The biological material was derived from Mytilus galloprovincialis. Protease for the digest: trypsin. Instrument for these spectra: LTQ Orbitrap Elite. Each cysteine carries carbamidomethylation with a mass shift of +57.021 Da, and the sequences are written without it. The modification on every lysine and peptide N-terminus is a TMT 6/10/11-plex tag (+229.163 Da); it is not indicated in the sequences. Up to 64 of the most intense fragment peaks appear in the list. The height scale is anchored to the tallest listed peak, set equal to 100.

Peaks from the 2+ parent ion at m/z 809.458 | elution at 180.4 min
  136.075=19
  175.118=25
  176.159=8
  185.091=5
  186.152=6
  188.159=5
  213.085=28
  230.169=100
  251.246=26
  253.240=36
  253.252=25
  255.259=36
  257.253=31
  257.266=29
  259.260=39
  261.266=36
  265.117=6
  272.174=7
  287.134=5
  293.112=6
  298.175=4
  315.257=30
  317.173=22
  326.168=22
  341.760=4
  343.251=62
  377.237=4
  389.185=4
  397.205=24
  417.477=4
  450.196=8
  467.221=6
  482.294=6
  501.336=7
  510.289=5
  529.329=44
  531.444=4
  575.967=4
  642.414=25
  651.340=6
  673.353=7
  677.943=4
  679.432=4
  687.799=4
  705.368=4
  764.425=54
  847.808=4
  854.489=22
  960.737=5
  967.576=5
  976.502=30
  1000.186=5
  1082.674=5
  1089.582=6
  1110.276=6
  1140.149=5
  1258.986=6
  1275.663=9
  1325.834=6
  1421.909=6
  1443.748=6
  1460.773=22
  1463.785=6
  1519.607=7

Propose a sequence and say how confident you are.
LWIPDIALYER
Chance of being right: 99%

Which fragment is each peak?
Y immonium at 136.075, y1 at 175.118, whole tag at 230.169, y2-NH3 at 287.134, a1 at 315.257, int. IPD at 326.168, b1 at 343.251, int. PDIA at 397.205, y3-NH3 at 450.196, y3 at 467.221, a2 at 501.336, int. PDIAL at 510.289, b2 at 529.329, b3 at 642.414, y5 at 651.340, int. PDIALY at 673.353, y6 at 764.425, b5 at 854.489, b6 at 967.576, y8 at 976.502, y9 at 1089.582, y10 at 1275.663

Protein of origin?
Uncharacterized protein (MGAL_10B091802, A0A8B6BXL6), residues 243 to 253; the same sequence is also encoded elsewhere (other genes: 2).

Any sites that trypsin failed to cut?
No.